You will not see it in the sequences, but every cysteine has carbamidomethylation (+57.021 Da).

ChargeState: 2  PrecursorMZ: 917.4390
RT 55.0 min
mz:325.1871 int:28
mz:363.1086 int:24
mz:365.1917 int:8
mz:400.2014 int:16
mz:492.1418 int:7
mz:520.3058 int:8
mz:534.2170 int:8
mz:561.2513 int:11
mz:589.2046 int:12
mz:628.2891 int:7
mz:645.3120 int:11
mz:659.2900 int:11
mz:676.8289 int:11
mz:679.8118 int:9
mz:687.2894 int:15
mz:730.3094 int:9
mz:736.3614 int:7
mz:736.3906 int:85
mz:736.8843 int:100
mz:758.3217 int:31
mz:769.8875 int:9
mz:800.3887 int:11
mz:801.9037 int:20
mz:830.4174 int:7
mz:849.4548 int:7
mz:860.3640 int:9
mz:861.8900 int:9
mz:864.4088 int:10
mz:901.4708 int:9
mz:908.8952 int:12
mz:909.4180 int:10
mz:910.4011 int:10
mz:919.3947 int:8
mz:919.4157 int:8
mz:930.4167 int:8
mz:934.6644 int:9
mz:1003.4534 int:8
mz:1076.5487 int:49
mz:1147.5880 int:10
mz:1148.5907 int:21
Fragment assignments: 1076.55 [y9], 1147.59 [y10 +A], 736.39 [y13(2+) +PQV], 801.90 [y14(2+) +M], 363.11 [b3 +CAM], 687.29 [b6 +PQV], 758.32 [b7 +A], 659.29 [a6]
Best hit: CAMPQVAPDLYAELQK
Match confidence: 0.80
Neutral mass: 1832.863 Da

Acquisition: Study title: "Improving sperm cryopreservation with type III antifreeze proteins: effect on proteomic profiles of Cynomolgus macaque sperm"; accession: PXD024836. The sample: organism: Macaca fascicularis; material: sperm. The digestion used trypsin. The instrument was timsTOF Pro.